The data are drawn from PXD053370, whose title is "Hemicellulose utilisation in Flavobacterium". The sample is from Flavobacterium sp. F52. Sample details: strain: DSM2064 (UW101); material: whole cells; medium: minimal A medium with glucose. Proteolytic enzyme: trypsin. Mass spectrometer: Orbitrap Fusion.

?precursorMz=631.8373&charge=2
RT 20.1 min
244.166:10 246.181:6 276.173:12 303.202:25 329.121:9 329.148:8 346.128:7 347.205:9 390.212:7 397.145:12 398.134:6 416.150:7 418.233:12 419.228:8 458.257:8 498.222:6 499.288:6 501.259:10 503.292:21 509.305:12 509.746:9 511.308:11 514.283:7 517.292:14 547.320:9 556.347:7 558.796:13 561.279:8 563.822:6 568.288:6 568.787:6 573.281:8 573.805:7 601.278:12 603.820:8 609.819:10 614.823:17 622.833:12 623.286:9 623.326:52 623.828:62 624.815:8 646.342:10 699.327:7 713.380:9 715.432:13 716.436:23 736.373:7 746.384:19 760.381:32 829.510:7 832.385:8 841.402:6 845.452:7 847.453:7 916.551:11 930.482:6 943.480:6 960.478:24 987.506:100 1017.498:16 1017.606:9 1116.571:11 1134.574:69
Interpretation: KFGGINEVDGVK
Confidence: very strong, 99%
Alternatives: nothing close
PTMs: none
Chemical formula: C56H91N15O18
Share of listed intensity explained: 59%
Cleavages seen: 11 of 11
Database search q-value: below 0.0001
Precursor neutral mass: 1261.660 Da
Residues the ladder does not order: none
Peak labels:
y10: 987.506
y11: 1134.574
p-NH3++ 13C: 623.828
p-NH3++: 623.326
y7: 760.381
y3: 303.202
b9: 960.478
b5: 503.292
b7: 746.384
b10: 1017.498
y5: 517.292
b11++: 558.796
y4: 418.233
b2: 276.173
p-H2O++: 622.833
b11: 1116.571
y6: 646.342
b4: 390.212
b8: 845.452
y2: 246.181
y5-H2O: 499.288
y9: 930.482